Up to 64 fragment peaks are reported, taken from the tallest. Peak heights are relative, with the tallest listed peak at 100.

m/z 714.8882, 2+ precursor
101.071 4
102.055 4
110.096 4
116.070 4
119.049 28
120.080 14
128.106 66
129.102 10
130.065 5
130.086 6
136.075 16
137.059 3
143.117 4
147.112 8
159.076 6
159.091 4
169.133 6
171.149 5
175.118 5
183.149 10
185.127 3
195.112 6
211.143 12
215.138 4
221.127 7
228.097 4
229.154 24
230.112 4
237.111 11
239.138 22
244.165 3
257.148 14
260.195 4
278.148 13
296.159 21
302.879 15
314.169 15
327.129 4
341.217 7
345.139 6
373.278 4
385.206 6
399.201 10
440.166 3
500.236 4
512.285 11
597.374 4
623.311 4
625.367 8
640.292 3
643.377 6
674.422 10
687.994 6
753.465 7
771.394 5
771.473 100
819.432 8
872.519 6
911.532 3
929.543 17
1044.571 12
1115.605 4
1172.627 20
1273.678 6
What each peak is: 120.080 [imm. F], 128.106 [a1], 129.102 [y1-H2O], 130.086 [y1-NH3], 147.112 [y1], 159.076 [int(TG)], 195.112 [int(PP)], 229.154 [a2], 230.112 [int(TGA)], 239.138 [b2-H2O], 257.148 [b2], 260.195 [y2], 296.159 [b3-H2O], 314.169 [b3], 345.139 [int(TGAD)], 373.278 [y3], 385.206 [b4], 399.201 [int(PPGF)], 500.236 [b5], 512.285 [int(PPGFL)], 625.367 [int(PPGFLL)], 640.292 [b7-H2O], 674.422 [y6], 771.473 [y7], 872.519 [y8], 911.532 [y9-H2O], 929.543 [y9], 1044.571 [y10], 1115.605 [y11], 1172.627 [y12], 1273.678 [y13]
Sequences that fit: {"(ac)-LTGADGTPPGFLLK": "85%"}
Elemental formula: C66H105N15O20
Calculated monoisotopic mass: 1427.7660 Da
Intensity explained: 66%
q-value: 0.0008

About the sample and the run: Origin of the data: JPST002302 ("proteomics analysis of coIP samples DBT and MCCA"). organism=Mus musculus. Sample conditions: treatment: anti-DBT antibody pull-down. Protease: trypsin. Peptides were fragmented with HCD and the spectra were recorded on Q Exactive.